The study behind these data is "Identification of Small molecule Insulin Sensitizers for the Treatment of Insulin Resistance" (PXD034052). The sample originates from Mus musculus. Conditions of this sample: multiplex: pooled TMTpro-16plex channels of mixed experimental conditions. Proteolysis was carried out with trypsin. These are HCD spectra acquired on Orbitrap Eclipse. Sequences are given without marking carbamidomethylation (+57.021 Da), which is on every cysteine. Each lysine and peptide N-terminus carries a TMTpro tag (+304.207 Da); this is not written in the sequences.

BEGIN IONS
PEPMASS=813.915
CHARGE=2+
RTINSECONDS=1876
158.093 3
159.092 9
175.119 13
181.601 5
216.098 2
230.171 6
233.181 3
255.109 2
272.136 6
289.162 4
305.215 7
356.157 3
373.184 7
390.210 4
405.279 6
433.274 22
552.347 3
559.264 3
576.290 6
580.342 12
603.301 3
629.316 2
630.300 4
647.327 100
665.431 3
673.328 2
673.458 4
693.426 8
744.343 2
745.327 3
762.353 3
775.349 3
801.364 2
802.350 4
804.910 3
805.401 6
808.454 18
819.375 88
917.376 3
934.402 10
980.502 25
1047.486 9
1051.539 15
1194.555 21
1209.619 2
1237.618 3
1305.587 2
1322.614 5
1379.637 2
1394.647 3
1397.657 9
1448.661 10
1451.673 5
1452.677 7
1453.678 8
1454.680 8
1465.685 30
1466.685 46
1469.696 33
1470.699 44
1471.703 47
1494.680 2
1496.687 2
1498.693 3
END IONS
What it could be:
1) QFLDGDAWTNR | confident, 99%
Molecular formula: C66[13C]7H108N18[15N]2O22
Intensity explained: 60%
Bond coverage: 10 of 10
Organism: Mus musculus
Neutral mass: 1625.815 Da
Order not shown by the fragments: none
Assigned peaks:
* 158.093 = y1-NH3
* 159.092 = Imm-W
* 175.119 = y1
* 216.098 = TN internal
* 272.136 = y2-NH3
* 289.162 = y2
* 305.215 = cleaved tag
* 373.184 = y3-NH3
* 390.210 = y3
* 405.279 = a1
* 433.274 = b1
* 552.347 = a2
* 559.264 = y4-NH3
* 576.290 = y4
* 580.342 = b2
* 629.316 = y5-H2O
* 630.300 = y5-NH3
* 647.327 = y5
* 665.431 = a3
* 693.426 = b3
* 744.343 = y6-H2O
* 745.327 = y6-NH3
* 762.353 = y6
* 801.364 = y7-H2O
* 802.350 = y7-NH3
* 804.910 = precursor-H2O^2
* 805.401 = precursor-NH3^2
* 808.454 = b4
* 819.375 = y7
* 917.376 = y8-NH3
* 934.402 = y8
* 980.502 = b6
* 1047.486 = y9
* 1051.539 = b7
* 1194.555 = y10
* 1209.619 = a8
* 1237.618 = b8